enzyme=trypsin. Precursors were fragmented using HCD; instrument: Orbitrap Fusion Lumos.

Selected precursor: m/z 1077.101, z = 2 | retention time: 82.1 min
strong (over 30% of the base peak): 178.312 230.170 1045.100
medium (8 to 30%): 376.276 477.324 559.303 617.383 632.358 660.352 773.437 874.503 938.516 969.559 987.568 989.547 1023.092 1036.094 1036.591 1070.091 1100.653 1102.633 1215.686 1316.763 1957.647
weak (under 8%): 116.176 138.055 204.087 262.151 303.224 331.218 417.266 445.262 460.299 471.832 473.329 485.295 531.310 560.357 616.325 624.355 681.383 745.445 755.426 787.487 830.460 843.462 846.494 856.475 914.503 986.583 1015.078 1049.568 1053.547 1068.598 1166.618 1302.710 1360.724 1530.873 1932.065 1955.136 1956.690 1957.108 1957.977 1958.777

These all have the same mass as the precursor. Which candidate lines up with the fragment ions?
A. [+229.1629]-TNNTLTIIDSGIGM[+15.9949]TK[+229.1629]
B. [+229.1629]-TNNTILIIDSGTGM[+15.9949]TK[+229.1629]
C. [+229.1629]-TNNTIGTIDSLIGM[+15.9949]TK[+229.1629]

Pick A, [+229.1629]-TNNTLTIIDSGIGM[+15.9949]TK[+229.1629]. Ion matches (b and y): 15 for A, 9 for B and 10 for C.

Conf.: 99%
Peak labels: tag ion 230.17; a1 303.22; b1 331.22; y1 376.28; a2 417.27; b2 445.26; y2-NH3 460.30; y2 477.32; a3 531.31; b3 559.30; y3-CH4SO 560.36; y4-CH4SO 617.38; y3 624.36; a4 632.36; b4 660.35; y4 681.38; a5 745.45; b5-H2O 755.43; b5 773.44; y6-CH4SO 787.49; b6-H2O 856.48; y7 938.52; b7-H2O 969.56; b7 987.57; y8-CH4SO 989.55; p-CH4SO++ 1045.10; y8 1053.55; b8 1100.65; y9-CH4SO 1102.63; b9 1215.69; b10 1302.71; y11-CH4SO 1316.76